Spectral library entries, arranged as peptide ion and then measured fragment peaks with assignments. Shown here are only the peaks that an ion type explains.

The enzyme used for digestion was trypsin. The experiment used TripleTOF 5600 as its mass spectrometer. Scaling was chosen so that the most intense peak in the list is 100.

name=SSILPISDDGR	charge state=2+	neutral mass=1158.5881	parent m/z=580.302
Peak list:
> 232.14/8 y2
> 270.14/19 b3-H2O
> 288.15/11 b3
> 347.17/7 y3
> 380.18/4 y7++
> 401.24/8 b4
> 462.20/3 y4
> 549.23/12 y5
> 571.30/4 p-H2O++
> 662.30/6 y6
> 741.34/4 y7-H2O
> 759.36/100 y7
> 872.46/9 y8
ID confidence: confident, 99%